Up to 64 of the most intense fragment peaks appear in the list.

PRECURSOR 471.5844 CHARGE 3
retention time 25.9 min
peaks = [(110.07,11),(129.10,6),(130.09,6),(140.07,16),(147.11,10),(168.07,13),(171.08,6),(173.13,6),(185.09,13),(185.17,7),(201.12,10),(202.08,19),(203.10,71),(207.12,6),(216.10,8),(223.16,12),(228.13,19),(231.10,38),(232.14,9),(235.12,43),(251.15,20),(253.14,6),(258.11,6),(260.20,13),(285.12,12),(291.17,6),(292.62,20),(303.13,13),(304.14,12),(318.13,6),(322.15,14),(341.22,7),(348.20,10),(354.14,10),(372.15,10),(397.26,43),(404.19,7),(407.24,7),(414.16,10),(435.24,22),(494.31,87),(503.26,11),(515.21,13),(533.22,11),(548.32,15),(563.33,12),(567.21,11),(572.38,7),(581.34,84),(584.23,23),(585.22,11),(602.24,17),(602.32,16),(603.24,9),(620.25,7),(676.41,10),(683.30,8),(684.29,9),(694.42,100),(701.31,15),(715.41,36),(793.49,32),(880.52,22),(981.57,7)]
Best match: TESNTSVLSPHIK (high)
Chemical formula: C60H101N17O22; Calculated mass: 1411.7307 Da; Cleavages seen: 11 of 12; Source protein: Golgi-associated RAB2 interactor protein 2 (GARIN2, Q8N9W8); Neutral mass: 1411.731 Da; Order not fixed by the main ion series: T1-E2
Fragment annotation: 110.07 immonium H; 129.10 y(1)-H2O; 130.09 y(1)-NH3; 147.11 y(1); 173.13 internal LS-CO; 185.09 internal SP; 201.12 internal LS; 202.08 internal SN; 203.10 a(2); 207.12 internal PH-CO; 216.10 internal NT; 223.16 internal HI-CO; 231.10 b(2); 235.12 internal PH; 251.15 internal HI; 260.20 y(2); 285.12 internal SNT-H2O; 291.17 y(5)(2+); 303.13 internal SNT; 304.14 internal SPH-H2O; 318.13 b(3); 322.15 internal SPH; 348.20 internal PHI; 397.26 y(3); 414.16 b(4)-H2O; 435.24 internal LSPH; 494.31 y(4); 515.21 b(5)-H2O; 533.22 b(5); 563.33 y(5)-H2O; 581.34 y(5); 602.24 b(6)-H2O; 620.25 b(6); 676.41 y(6)-H2O; 694.42 y(6); 701.31 b(7)-H2O; 793.49 y(7); 880.52 y(8); 981.57 y(9)

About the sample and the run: Organism(s): Homo sapiens. The peptides come from proteins digested with trypsin. Ions fragmented via HCD.